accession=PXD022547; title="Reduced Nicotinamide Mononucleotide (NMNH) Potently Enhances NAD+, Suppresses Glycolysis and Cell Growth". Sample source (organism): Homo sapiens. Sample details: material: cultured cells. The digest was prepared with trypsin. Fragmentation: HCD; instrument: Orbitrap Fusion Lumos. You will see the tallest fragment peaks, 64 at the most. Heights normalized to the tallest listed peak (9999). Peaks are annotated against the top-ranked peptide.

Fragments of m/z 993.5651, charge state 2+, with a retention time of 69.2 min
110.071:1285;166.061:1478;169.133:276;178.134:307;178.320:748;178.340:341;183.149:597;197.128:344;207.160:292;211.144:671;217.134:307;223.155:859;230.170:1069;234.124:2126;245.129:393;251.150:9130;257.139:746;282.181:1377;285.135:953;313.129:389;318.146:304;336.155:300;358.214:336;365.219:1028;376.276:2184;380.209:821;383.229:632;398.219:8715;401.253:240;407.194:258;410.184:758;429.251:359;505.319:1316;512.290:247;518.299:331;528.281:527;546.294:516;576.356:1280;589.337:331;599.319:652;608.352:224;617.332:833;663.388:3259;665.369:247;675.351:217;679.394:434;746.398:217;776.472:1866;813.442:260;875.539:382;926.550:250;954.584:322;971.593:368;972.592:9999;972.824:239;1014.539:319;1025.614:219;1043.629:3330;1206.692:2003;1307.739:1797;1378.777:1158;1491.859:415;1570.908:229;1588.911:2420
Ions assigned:
- 376.276: y1
- 505.319: y2
- 576.356: y3
- 663.388: y4
- 776.472: y5
- 875.539: y6
- 972.592: y7
- 1043.629: y8
- 1206.692: y9
- 1307.739: y10
- 1378.777: y11
- 1491.859: y12
- 1588.911: y13
- 251.150: b2
- 398.219: b3
- 608.352: b5
- 679.394: b6
- 1014.539: b9
- 954.584: y7-H2O
- 1025.614: y8-H2O
- 1570.908: y13-H2O
- 380.209: b3-H2O
- 223.155: a2
- 169.133: int. PV-CO
- 183.149: int. PL-CO
- 197.128: int. PV
- 211.144: int. PL
- 217.134: int. FP-CO
- 245.129: int. FP
- 257.139: int. HF-CO
- 282.181: int. PLA
- 285.135: int. HF
- 318.146: int. ATY-H2O
- 336.155: int. ATY
- 358.214: int. FPL
- 383.229: int. PLAT
- 407.194: int. ATYA
- 429.251: int. FPLA
- 546.294: int. PLATY
- 617.332: int. PLATYA
- 110.071: imm H
- 230.170: whole tag
Peptide candidates:
- IHFPLATYAPVISAEK[+229.1629] (99%)
Mods: a TMT 6/10/11-plex tag on K16 | Error: -1.6 ppm | Matched intensity: 85% | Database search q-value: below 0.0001 | Observed mass: 1985.116 Da | Residues whose order the peaks leave open: I1-H2